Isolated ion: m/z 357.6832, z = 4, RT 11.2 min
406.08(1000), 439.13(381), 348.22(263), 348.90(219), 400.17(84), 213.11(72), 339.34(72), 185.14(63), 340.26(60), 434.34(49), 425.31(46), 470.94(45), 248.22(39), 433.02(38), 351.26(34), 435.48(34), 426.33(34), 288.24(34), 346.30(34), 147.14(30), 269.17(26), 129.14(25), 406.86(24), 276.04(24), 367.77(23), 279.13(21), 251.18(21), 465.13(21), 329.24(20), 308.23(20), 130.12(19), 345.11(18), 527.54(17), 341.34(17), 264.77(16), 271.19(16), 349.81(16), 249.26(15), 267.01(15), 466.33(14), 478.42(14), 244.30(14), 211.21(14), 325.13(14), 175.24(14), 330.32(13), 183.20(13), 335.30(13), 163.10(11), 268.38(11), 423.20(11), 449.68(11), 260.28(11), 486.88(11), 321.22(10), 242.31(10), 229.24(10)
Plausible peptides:
1. LVDKEEVSHDTR, 95%
Elemental formula: C59H98N18O23
Error: -1.1 ppm
Share of listed intensity explained: 54%
Order taken from the database: D3-R12
What each peak is: 185.14 a2 | 213.11 b2 | 348.90 b6-H2O++ or y6-H2O++ | 406.08 y10+++ | 439.13 y11+++

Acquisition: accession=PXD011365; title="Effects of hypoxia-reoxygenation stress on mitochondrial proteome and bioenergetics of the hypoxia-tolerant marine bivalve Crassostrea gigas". Organism: Magallana gigas. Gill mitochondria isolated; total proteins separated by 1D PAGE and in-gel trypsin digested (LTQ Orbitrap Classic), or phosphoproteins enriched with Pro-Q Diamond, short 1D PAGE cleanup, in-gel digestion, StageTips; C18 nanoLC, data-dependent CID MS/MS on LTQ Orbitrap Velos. Recorded for this sample: material: gill mitochondria. The sample was digested using trypsin. Fragmentation was done with CID. Fragment tolerance: 0.5 m/z.